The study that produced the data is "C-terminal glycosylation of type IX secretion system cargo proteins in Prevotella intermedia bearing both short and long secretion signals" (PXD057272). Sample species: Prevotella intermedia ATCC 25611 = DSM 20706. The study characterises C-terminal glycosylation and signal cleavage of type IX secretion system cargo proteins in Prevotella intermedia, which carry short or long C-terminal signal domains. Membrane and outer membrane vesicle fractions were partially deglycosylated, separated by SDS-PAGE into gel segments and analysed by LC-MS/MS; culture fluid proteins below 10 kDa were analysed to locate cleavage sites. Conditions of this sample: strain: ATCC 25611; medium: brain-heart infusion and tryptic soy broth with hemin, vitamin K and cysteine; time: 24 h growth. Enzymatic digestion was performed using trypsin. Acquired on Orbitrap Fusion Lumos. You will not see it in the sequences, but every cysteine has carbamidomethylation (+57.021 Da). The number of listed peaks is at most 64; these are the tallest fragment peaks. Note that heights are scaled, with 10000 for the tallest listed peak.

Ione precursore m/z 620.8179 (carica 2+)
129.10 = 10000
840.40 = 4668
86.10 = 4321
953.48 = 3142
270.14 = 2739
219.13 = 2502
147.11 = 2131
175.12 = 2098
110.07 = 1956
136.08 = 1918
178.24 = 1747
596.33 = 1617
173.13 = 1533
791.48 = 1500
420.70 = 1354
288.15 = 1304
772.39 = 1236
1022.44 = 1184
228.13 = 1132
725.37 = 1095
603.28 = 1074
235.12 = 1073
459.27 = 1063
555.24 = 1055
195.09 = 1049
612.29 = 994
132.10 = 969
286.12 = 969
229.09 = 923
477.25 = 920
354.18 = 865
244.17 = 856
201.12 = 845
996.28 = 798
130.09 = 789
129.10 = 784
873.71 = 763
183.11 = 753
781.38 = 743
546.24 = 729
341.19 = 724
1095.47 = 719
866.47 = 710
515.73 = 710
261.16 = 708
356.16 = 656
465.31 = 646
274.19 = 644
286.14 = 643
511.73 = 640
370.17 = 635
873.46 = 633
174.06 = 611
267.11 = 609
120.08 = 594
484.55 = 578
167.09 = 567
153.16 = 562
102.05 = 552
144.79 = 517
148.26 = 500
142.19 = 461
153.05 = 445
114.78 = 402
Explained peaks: [(175.12, "y1"), (274.19, "y2"), (459.27, "y4"), (596.33, "y5"), (725.37, "y6"), (840.40, "y7"), (420.70, "y7++"), (953.48, "y8"), (477.25, "y8++"), (288.15, "b3"), (354.18, "y6-H2O++"), (270.14, "b3-H2O"), (86.10, "immonium L/I"), (102.05, "immonium E"), (110.07, "immonium H")]
Best match: SSIIDEHNAVR
Est. probability: 0.99
Also possible: none
Monoisotopic mass: 1239.6208 Da
Explained intensity: 35%
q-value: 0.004
Termini: one end was not made by the enzyme